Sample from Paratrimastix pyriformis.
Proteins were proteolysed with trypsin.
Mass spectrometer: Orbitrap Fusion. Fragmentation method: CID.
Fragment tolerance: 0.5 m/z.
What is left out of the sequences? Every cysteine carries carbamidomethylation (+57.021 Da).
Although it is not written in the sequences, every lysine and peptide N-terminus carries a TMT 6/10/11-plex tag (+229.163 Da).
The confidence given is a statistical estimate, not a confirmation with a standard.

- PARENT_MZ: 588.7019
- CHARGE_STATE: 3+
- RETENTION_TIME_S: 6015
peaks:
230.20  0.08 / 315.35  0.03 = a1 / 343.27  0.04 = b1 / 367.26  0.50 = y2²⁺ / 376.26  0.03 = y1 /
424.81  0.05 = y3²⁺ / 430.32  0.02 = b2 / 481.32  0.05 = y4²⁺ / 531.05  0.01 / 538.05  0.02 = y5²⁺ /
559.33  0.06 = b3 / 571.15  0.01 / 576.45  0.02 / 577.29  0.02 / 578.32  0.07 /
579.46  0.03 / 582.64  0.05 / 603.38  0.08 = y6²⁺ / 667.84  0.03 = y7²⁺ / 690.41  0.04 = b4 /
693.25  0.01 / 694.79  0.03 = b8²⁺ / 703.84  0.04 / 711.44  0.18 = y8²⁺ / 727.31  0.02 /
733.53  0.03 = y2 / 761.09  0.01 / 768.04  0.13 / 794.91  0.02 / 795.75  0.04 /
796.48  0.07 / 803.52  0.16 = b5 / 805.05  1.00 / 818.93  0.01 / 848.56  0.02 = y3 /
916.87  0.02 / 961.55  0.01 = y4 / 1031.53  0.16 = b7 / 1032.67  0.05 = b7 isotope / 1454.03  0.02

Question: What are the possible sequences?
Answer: {"LSEMILDKK": "99%"}

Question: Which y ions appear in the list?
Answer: y1, y2, y3, y4, y5, y6, y7 and y8.

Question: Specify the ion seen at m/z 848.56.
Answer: Ion y3 is the peak at m/z 848.56: the last 3 residues (DKK), charge 1+.

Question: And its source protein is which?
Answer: 26S proteasome non-ATPase regulatory subunit 11 (PAPYR_1388, A0ABQ8UUI3), residues 329 to 337.

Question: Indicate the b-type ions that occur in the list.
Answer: b1, b2, b3, b4, b5, b7 and b8.